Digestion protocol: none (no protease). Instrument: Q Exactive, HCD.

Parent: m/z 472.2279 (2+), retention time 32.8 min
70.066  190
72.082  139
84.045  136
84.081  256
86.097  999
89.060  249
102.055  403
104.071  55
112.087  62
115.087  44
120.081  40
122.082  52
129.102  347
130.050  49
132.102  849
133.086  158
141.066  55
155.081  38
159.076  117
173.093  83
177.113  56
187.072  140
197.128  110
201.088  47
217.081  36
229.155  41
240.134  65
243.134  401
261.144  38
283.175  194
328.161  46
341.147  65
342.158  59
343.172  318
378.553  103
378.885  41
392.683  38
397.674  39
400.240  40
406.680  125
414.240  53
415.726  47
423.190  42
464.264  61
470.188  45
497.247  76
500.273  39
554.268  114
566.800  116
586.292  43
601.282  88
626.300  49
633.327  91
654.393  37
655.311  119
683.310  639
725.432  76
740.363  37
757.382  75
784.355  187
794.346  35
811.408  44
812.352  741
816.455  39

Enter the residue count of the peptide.
Residues: 9.

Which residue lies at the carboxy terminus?
Leucine or isoleucine (L/I)

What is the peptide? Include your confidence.
GERPGGEEL (99%)

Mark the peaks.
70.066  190 [imm. P]
72.082  139 [?]
84.045  136 [imm. E-H2O]
84.081  256 [?]
86.097  999 [imm. L/I]
89.060  249 [?]
102.055  403 [imm. E]
104.071  55 [?]
112.087  62 [imm. R-NH3]
115.087  44 [?]
120.081  40 [?]
122.082  52 [?]
129.102  347 [?]
130.050  49 [?]
132.102  849 [y_1]
133.086  158 [?]
141.066  55 [?]
155.081  38 [internal PG]
159.076  117 [a_2]
173.093  83 [?]
177.113  56 [?]
187.072  140 [b_2]
197.128  110 [?]
201.088  47 [?]
217.081  36 [?]
229.155  41 [?]
240.134  65 [?]
243.134  401 [y_2-H2O]
261.144  38 [y_2]
283.175  194 [?]
328.161  46 [?]
341.147  65 [internal PGGE]
342.158  59 [b_7 2+]
343.172  318 [b_3]
378.553  103 [?]
378.885  41 [?]
392.683  38 [?]
397.674  39 [b_8-H2O 2+]
400.240  40 [?]
406.680  125 [b_8 2+]
414.240  53 [?]
415.726  47 [?]
423.190  42 [?]
464.264  61 [?]
470.188  45 [internal PGGEE]
497.247  76 [b_5]
500.273  39 [?]
554.268  114 [b_6]
566.800  116 [?]
586.292  43 [?]
601.282  88 [y_6]
626.300  49 [?]
633.327  91 [?]
654.393  37 [?]
655.311  119 [a_7]
683.310  639 [b_7]
725.432  76 [?]
740.363  37 [y_7-NH3]
757.382  75 [y_7]
784.355  187 [a_8]
794.346  35 [b_8-H2O]
811.408  44 [?]
812.352  741 [b_8]
816.455  39 [?]

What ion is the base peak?
The m/z 86.097 peak is imm. L/I, meaning the immonium ion of leucine or isoleucine.

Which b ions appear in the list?
b2, b3, b5, b6, b7 and b8.

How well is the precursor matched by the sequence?
m/z calculated: 472.2276. Resulting error: +0.6 ppm.

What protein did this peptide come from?
rRNA methyltransferase 1, mitochondrial (MRM1, Q6IN84), residues 27 to 35.